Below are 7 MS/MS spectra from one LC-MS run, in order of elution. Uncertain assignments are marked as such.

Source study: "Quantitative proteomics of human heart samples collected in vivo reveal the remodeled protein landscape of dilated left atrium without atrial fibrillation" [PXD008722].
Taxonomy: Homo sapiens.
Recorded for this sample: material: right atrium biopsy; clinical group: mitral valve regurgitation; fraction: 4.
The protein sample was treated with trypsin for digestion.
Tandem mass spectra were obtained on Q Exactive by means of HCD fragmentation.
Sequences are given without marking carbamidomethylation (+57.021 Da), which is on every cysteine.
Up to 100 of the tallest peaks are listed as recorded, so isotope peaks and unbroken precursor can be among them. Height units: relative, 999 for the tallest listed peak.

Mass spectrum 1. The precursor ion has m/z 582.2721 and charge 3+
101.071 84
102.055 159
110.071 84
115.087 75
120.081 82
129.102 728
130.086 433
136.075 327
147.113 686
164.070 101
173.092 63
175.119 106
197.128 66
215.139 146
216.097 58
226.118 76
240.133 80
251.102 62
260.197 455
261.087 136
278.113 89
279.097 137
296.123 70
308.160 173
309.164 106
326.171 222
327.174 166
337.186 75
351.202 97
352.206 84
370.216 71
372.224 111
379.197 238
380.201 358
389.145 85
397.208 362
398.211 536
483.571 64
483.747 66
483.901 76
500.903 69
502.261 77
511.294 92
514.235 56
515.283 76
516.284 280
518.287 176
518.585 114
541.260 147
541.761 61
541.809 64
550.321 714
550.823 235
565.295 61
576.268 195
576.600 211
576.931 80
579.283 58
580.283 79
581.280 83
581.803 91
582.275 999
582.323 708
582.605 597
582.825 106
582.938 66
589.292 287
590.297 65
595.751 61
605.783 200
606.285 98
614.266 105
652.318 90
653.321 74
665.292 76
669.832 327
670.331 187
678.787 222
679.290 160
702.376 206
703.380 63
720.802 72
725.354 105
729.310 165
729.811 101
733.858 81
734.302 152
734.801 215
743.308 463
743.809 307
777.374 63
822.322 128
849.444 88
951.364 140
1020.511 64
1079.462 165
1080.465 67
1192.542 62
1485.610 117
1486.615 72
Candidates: {"(fo)-YSQKEDRYEEEIK": "75%", "YS(fo)QKEDRYEEEIK": "10%"}
Identified fragments (top candidate):
- y1 +K, 147.113
- y2 +I, 260.197
- y7++, 483.747
- y8++ +D, 541.260
- y9++ +E, 605.783
- y10++ +K, 669.832
- y11++ +Q, 733.858
- y12++ +S, 777.374
- y12+++, 518.585
- b2 +(fo)-YS, 279.097
- b9++, 614.266
- b10++ +E, 678.787
- b11 +E, 1485.610
- b11++, 743.308
- y1-H2O, 129.102
- y1-NH3, 130.086
- y9-H2O, 1192.542
- b2-H2O, 261.087
- b3-H2O, 389.145
- b11-H2O++, 734.302
- b11-NH3++, 734.801
- a1, 164.070
- a2, 251.102
- precursor-H2O+++, 576.268
- precursor+++, 582.275
- immonium Q, 101.071
- immonium E, 102.055
- immonium Y, 136.075
- y8++ isotope, 541.761
- precursor-H2O+++ isotope, 576.600
- precursor-H2O+++ 2nd isotope, 576.931
- precursor+++ isotope, 582.605
- precursor+++ 2nd isotope, 582.938
- y9++ isotope, 606.285
- y10++ isotope, 670.331
- b10++ isotope, 679.290
- b11++ isotope, 743.809
- b11 isotope, 1486.615

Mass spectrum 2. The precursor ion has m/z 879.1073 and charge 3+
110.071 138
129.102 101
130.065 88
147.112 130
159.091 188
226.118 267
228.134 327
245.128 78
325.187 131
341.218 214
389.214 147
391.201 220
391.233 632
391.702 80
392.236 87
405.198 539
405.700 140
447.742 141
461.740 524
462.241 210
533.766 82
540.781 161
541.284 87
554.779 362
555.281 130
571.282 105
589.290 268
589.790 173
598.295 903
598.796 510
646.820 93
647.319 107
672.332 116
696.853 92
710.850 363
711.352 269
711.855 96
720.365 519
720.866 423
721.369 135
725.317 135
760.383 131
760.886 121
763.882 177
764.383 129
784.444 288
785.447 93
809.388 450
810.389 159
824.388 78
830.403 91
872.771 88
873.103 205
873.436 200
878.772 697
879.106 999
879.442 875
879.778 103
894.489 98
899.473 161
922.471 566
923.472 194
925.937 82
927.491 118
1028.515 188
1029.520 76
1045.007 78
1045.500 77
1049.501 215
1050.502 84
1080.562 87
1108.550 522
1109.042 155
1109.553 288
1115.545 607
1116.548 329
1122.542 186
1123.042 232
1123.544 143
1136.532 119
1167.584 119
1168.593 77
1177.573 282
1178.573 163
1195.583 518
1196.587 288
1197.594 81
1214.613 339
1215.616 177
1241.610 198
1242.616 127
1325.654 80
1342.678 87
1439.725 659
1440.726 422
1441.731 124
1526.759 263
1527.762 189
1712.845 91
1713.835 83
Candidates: {"IDRGETHLWSPQVSEDGKAHPFK picked at isotope +1": "99%"}
Modifications: none | Formula: C117H176N34O36 | Bonds covered: 14 of 22 | Order not fixed by the main ion series: I1-E5, G17-H20, P21-F22
Identified fragments:
- y1 +K, 147.112
- y3 +PF, 391.233
- y7, 784.444
- y8 +D, 899.473
- y9 +E, 1028.515
- y10 +S, 1115.545
- y11 +V, 1214.613
- y12 +Q, 1342.678
- y13 +P, 1439.725
- y13++, 720.365
- y14 +S, 1526.759
- y14++, 763.882
- y15 +W, 1712.845
- b5, 571.282
- b6 +T, 672.332
- b7 +H, 809.388
- b7++, 405.198
- b8 +L, 922.471
- b8++, 461.740
- b9 +W, 1108.550
- b9++, 554.779
- b10 +S, 1195.583
- b10++, 598.295
- b11++ +P, 646.820
- b12++ +Q, 710.850
- b13++ +V, 760.383
- b16++ +SED, 925.937
- b20++, 1122.542
- y1-H2O, 129.102
- y12-NH3, 1325.654
- b10-H2O, 1177.573
- b10-H2O++, 589.290
- b19-H2O++, 1045.007
- a9, 1080.562
- a10, 1167.584
- precursor-H2O+++, 872.771
- precursor-NH3+++, 873.103
- precursor+++, 878.772
- internal PQ, 226.118
- internal QV, 228.134
- internal PF, 245.128
- internal PQV, 325.187
- immonium H, 110.071
- immonium W, 159.091
- y3 isotope, 392.236
- b7++ isotope, 405.700
- b8++ isotope, 462.241
- b9++ isotope, 555.281
- b10-H2O++ isotope, 589.790
- b10++ isotope, 598.796
- b11++ isotope, 647.319
- b12++ isotope, 711.352
- b12++ 2nd isotope, 711.855
- y13++ isotope, 720.866
- y13++ 2nd isotope, 721.369
- b13++ isotope, 760.886
- y14++ isotope, 764.383
- y7 isotope, 785.447
- b7 isotope, 810.389
- precursor-NH3+++ isotope, 873.436
- precursor+++ isotope, 879.106
- precursor+++ 2nd isotope, 879.442
- precursor+++ 3rd isotope, 879.778
- b8 isotope, 923.472
- y9 isotope, 1029.520
- b19-H2O++ isotope, 1045.500
- b9 isotope, 1109.553
- y10 isotope, 1116.548
- b20++ isotope, 1123.042
- b20++ 2nd isotope, 1123.544
- a10 isotope, 1168.593
- b10-H2O isotope, 1178.573
- b10 isotope, 1196.587
- b10 2nd isotope, 1197.594
- y11 isotope, 1215.616
- y13 isotope, 1440.726
- y13 2nd isotope, 1441.731
- y14 isotope, 1527.762
- y15 isotope, 1713.835

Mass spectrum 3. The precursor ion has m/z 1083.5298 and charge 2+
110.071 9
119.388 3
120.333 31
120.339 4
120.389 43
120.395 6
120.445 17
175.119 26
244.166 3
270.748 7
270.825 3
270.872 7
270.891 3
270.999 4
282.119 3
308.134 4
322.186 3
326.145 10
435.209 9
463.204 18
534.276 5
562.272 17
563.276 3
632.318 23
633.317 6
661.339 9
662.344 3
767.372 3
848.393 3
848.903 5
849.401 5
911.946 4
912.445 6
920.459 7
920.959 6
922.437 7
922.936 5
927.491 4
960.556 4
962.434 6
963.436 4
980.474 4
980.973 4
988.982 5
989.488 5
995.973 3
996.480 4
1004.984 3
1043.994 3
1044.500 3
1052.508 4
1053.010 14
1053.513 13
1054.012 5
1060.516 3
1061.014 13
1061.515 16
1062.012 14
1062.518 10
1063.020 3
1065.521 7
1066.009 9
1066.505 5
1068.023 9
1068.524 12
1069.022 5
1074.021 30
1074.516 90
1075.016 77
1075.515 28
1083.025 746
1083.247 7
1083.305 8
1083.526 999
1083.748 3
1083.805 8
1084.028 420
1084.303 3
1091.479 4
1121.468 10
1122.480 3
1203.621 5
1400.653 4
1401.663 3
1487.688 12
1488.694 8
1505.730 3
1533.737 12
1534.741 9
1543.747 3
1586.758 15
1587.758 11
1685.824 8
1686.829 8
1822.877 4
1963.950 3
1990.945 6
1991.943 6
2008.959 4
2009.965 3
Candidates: {"STHHVVSGLRENSEYFFR picked at isotope +1": "99%"}
Modifications: none | Formula: C96H141N29O29 | Bonds covered: 12 of 17 | Order not fixed by the main ion series: S1-T2, S7-R10, S13-E14
Identified fragments:
- y1 +R, 175.119
- y2 +F, 322.186
- y4 +YF, 632.318
- y6 +SE, 848.393
- y7 +N, 962.434
- y8 +E, 1091.479
- y15++, 920.459
- y16++ +H, 988.982
- b3 +STH, 326.145
- b4 +H, 463.204
- b5 +V, 562.272
- b6 +V, 661.339
- b11, 1203.621
- b14 +NSE, 1533.737
- b14++, 767.372
- b15++ +Y, 848.903
- b16++ +F, 922.437
- b17 +F, 1990.945
- b17++, 995.973
- y11-NH3, 1400.653
- y12-NH3, 1487.688
- y13-NH3, 1586.758
- y14-NH3, 1685.824
- y15-NH3, 1822.877
- y15-NH3++, 911.946
- y16-NH3++, 980.474
- b3-H2O, 308.134
- a4, 435.209
- a5, 534.276
- precursor-H2O++, 1074.021
- precursor-NH3++, 1074.516
- precursor++, 1083.025
- immonium H, 110.071
- b5 isotope, 563.276
- y4 isotope, 633.317
- b6 isotope, 662.344
- b15++ isotope, 849.401
- y15-NH3++ isotope, 912.445
- y15++ isotope, 920.959
- b16++ isotope, 922.936
- y7 isotope, 963.436
- y16-NH3++ isotope, 980.973
- y16++ isotope, 989.488
- b17++ isotope, 996.480
- precursor-NH3++ isotope, 1075.016
- precursor-NH3++ 2nd isotope, 1075.515
- precursor++ isotope, 1083.526
- precursor++ 2nd isotope, 1084.028
- y11-NH3 isotope, 1401.663
- y12-NH3 isotope, 1488.694
- b14 isotope, 1534.741
- y13-NH3 isotope, 1587.758
- y14-NH3 isotope, 1686.829
- b17 isotope, 1991.943

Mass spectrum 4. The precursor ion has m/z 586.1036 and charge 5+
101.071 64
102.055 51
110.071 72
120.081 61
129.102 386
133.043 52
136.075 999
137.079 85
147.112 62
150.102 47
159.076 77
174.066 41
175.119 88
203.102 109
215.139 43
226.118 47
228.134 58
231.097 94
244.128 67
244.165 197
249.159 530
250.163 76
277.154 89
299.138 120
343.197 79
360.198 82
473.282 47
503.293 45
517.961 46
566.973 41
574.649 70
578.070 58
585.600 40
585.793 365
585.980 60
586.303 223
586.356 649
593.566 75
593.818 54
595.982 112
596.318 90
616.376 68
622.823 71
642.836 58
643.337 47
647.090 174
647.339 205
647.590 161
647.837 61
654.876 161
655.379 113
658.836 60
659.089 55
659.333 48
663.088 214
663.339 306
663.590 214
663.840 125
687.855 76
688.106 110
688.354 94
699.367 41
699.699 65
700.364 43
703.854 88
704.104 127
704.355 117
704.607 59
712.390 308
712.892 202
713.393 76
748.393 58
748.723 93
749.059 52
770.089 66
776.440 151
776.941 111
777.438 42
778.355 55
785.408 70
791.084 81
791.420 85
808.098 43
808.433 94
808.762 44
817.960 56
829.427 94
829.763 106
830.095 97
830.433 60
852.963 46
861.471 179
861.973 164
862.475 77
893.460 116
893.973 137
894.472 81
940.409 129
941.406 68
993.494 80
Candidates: {"LYYDKEQTVSM(ox)KDNVRPLQQLGQR picked at isotope +1": "99%"}
Modifications: oxidation on M11 | Formula: C126H205N37O41S | Bonds covered: 12 of 23 | Order not fixed by the main ion series: L1-Y2, E6-V9, N14-Q20, G22-Q23
Identified fragments:
- y1 +R, 175.119
- y3 +GQ, 360.198
- y4 +L, 473.282
- y11++, 654.876
- y12++ +D, 712.390
- y13++ +K, 776.440
- y13+++, 517.961
- y14+++ +M(ox), 566.973
- y15+++ +S, 595.982
- y19+++, 748.393
- y20+++ +K, 791.084
- y21+++ +D, 829.427
- b2 +LY, 277.154
- a2, 249.159
- immonium Q, 101.071
- immonium E, 102.055
- immonium Y, 136.075
- immonium Y isotope, 137.079
- a2 isotope, 250.163
- y15+++ isotope, 596.318
- y11++ isotope, 655.379
- y12++ isotope, 712.892
- y12++ 2nd isotope, 713.393
- y19+++ isotope, 748.723
- y19+++ 2nd isotope, 749.059
- y13++ isotope, 776.941
- y13++ 2nd isotope, 777.438
- y20+++ isotope, 791.420
- y21+++ isotope, 829.763
- y21+++ 2nd isotope, 830.095
- y21+++ 3rd isotope, 830.433

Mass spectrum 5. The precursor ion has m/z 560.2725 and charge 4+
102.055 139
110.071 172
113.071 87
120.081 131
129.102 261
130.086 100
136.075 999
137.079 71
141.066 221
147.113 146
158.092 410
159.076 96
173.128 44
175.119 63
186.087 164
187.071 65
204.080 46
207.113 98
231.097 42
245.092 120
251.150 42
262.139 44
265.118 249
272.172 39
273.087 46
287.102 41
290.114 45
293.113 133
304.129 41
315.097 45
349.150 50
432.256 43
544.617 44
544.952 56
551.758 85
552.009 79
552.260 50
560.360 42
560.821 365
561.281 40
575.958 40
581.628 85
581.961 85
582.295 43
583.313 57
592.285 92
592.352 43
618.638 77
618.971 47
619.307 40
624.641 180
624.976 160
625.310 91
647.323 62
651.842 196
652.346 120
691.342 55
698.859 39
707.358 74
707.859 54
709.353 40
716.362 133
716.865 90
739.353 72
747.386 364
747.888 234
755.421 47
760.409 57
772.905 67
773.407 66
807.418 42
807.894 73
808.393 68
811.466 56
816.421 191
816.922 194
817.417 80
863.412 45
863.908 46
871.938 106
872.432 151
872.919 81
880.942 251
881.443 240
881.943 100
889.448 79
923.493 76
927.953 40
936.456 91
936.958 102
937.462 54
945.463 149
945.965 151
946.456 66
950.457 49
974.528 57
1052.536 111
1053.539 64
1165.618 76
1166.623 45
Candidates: {"NAYEESLEHLETFKREN(deam)K": "99%"}
Modifications: deamidation on N17 | Formula: C97H148N26O35 | Precursor mass error: +0.4 ppm | Bonds covered: 12 of 17 | Order not fixed by the main ion series: N1-A2, T12-E16
Identified fragments:
- y1 +K, 147.113
- y2 +N(deam), 262.139
- y7, 923.493
- y8 +E, 1052.536
- y9 +L, 1165.618
- y9++, 583.313
- y10++ +H, 651.842
- y11++ +E, 716.362
- y12++ +L, 772.905
- y13++ +S, 816.421
- y13+++, 544.617
- y14++ +E, 880.942
- y15++ +E, 945.463
- b2 +NA, 186.087
- b3 +Y, 349.150
- y1-H2O, 129.102
- y1-NH3, 130.086
- y11-H2O++, 707.358
- y13-H2O++, 807.418
- y14-H2O++, 871.938
- y14-NH3++, 872.432
- y15-H2O++, 936.456
- a2, 158.092
- internal ET, 231.097
- internal HL, 251.150
- internal YE-CO, 265.118
- internal YE, 293.113
- immonium E, 102.055
- immonium H, 110.071
- immonium F, 120.081
- immonium Y, 136.075
- immonium Y isotope, 137.079
- y13+++ isotope, 544.952
- y10++ isotope, 652.346
- y11-H2O++ isotope, 707.859
- y11++ isotope, 716.865
- y12++ isotope, 773.407
- y13++ isotope, 816.922
- y13++ 2nd isotope, 817.417
- y14++ isotope, 881.443
- y14++ 2nd isotope, 881.943
- y15-H2O++ isotope, 936.958
- y15-H2O++ 2nd isotope, 937.462
- y15++ isotope, 945.965
- y8 isotope, 1053.539
- y9 isotope, 1166.623

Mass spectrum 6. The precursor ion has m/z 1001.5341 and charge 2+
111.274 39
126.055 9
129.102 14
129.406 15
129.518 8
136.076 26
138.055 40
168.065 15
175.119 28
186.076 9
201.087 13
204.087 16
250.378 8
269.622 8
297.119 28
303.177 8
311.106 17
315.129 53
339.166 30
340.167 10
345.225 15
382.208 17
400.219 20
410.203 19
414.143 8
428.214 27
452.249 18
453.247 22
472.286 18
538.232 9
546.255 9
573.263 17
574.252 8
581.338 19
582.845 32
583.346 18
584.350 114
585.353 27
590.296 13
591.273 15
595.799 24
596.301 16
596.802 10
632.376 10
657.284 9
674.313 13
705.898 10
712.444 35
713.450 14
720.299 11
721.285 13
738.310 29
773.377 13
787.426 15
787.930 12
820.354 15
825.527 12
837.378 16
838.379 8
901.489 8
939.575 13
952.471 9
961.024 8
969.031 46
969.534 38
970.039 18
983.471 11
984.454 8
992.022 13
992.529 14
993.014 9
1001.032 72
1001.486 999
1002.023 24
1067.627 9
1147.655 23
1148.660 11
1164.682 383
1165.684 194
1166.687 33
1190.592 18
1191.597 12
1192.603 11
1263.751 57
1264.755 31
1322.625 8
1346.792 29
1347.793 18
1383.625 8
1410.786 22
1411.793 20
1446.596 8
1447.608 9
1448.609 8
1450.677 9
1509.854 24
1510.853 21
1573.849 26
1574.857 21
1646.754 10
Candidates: {"EANIYM(ox)VPQNIKPALQR picked at isotope +1": "99%"}
Modifications: oxidation on M6 | Formula: C88H145N25O26S | Bonds covered: 13 of 16 | Order not fixed by the main ion series: E1-A2, P13-L15
Identified fragments:
- y1 +R, 175.119
- y2 +Q, 303.177
- y5 +PAL, 584.350
- y6 +K, 712.444
- y7 +I, 825.527
- y8 +N, 939.575
- y9 +Q, 1067.627
- y10 +P, 1164.682
- y10++, 582.845
- y11 +V, 1263.751
- y11++, 632.376
- y12 +M(ox), 1410.786
- y12++, 705.898
- y13 +Y, 1573.849
- y13++, 787.426
- b2 +EA, 201.087
- b3 +N, 315.129
- b4 +I, 428.214
- b5 +Y, 591.273
- b6 +M(ox), 738.310
- b7 +V, 837.378
- y10-NH3, 1147.655
- y12-CH4SO, 1346.792
- y13-CH4SO, 1509.854
- b3-H2O, 297.119
- b4-H2O, 410.203
- b5-H2O, 573.263
- b5-NH3, 574.252
- b6-CH4SO, 674.313
- b6-H2O, 720.299
- b6-NH3, 721.285
- b7-CH4SO, 773.377
- b7-NH3, 820.354
- a4, 400.219
- precursor-CH4SO++, 969.031
- precursor-H2O++, 992.022
- precursor++, 1001.032
- internal YM(ox), 311.106
- internal PQNI, 453.247
- internal NIYM(ox), 538.232
- internal PQNIK, 581.338
- immonium Y, 136.076
- y10++ isotope, 583.346
- y5 isotope, 585.353
- y6 isotope, 713.450
- y13++ isotope, 787.930
- b7 isotope, 838.379
- precursor-CH4SO++ isotope, 969.534
- precursor-CH4SO++ 2nd isotope, 970.039
- precursor-H2O++ isotope, 992.529
- y10-NH3 isotope, 1148.660
- y10 isotope, 1165.684
- y10 2nd isotope, 1166.687
- y11 isotope, 1264.755
- y12-CH4SO isotope, 1347.793
- y12 isotope, 1411.793
- y13-CH4SO isotope, 1510.853
- y13 isotope, 1574.857

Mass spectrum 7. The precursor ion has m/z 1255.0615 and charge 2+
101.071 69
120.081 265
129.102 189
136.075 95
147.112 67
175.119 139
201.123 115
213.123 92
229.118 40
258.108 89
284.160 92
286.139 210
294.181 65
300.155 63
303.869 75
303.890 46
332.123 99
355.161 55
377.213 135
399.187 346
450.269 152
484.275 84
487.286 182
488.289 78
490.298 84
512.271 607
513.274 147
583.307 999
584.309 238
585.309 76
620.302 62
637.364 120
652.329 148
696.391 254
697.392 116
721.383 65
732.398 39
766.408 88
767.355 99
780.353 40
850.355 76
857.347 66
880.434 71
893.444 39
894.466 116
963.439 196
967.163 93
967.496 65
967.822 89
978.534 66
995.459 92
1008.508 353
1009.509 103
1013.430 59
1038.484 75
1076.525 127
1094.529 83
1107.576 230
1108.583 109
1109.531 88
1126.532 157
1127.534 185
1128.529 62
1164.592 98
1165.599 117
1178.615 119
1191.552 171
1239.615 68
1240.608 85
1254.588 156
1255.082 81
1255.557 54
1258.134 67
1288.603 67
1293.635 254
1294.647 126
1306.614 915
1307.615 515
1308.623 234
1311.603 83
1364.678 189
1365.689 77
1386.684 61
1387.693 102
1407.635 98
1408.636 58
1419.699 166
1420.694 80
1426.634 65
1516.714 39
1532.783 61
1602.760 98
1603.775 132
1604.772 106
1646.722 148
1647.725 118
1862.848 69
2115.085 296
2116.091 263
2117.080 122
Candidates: {"ECVQECVSEFISFITSEASER picked at isotope +2": "75%", "IMQSSSEVGYDAMAGDFVNMVEK picked at isotope +1": "15%"}
Identified fragments (top candidate):
- y1 +R, 175.119
- y10, 1126.532
- y11 +I, 1239.615
- y12 +F, 1386.684
- y14 +SE, 1602.760
- immonium Q, 101.071
- immonium F, 120.081
- y10 isotope, 1127.534
- y10 2nd isotope, 1128.529
- y11 isotope, 1240.608
- y12 isotope, 1387.693
- y14 isotope, 1603.775
- y14 2nd isotope, 1604.772